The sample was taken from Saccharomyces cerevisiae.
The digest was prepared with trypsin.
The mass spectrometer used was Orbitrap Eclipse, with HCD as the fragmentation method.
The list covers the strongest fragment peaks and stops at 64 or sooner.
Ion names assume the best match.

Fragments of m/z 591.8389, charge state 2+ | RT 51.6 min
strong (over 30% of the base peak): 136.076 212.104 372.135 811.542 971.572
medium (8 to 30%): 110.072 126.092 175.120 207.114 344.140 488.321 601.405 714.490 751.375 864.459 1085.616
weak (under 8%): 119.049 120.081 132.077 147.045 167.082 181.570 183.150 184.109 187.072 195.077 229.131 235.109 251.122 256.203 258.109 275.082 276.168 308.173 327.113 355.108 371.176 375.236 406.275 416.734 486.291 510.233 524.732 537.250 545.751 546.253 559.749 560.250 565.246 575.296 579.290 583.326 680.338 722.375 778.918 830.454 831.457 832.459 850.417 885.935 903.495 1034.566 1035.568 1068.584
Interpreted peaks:
175.120 y1
276.168 y2
375.236 y3
488.321 y4
601.405 y5
714.490 y6
811.542 y7
406.275 y7++
971.572 y8
486.291 y8++
1085.616 y9
212.104 b2
372.135 b3
1068.584 y9-NH3
195.077 b2-NH3
355.108 b3-NH3
565.246 b5-NH3
184.109 a2
344.140 a3
583.326 prec-NH3++
275.082 NC(+57.02) internal
371.176 C(+57.02)PI internal
Suggested sequence: PNC(+57.02)PIILVTR
Assignment confidence: very high, 99%
Chemical formula: C52H91N15O14S
Precursor mass error: +3.5 ppm
Backbone bonds with an ion: 9 of 9
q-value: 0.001
From protein: Pyruvate kinase 1 (CDC19, P00549)
Location: 416-425
Species: Saccharomyces cerevisiae
Stretches of unproven order: none